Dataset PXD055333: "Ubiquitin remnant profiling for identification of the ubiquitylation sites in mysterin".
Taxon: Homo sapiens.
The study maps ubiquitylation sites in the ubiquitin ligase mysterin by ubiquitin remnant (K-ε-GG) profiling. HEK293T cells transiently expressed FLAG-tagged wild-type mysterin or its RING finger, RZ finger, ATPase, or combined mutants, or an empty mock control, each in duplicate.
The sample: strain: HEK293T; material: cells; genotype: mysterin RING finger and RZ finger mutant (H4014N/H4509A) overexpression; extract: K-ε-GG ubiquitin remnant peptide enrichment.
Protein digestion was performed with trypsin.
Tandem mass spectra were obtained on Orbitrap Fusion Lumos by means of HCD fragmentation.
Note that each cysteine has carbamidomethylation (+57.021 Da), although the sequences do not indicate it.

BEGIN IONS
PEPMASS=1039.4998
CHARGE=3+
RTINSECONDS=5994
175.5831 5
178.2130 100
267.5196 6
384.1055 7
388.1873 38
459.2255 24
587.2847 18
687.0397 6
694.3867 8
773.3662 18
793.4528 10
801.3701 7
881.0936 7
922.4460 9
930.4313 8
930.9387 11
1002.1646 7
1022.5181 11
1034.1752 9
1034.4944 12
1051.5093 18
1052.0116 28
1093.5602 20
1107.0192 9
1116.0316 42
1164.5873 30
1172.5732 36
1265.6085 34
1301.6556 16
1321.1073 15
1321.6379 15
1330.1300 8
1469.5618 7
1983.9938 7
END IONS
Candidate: (-17.03)-QYLAQWLEK(+114.04)QDWEHAANDVSFATIR
Estimated confidence: 0.99
Could also be: none close
Calculated mass: 3115.4788 Da | Precursor error: -0.4 ppm | Bond coverage: 13 of 24 | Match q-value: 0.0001 | Protein: Signal transducer and activator of transcription 1-alpha/beta (STAT1, P42224) | Residues: 32-56 | Organism: Homo sapiens | Precursor neutral mass: 3115.478 Da | Order not shown by the fragments: Q1-L3, Q10-E13, N17-D18, S20-R25
Labelled peaks:
  388.19 b3
  459.23 b4
  587.28 b5
  694.39 y6
  773.37 b6
  793.45 y7
  930.43 y16++
  930.94 y16++ M+1
  1022.52 y9
  1051.51 y17++
  1052.01 y17++ M+1
  1093.56 y10
  1107.02 y18-H2O++
  1116.03 y18++
  1164.59 y11
  1172.57 y19++
  1265.61 y20++
  1301.66 y12
  1321.11 y21-NH3++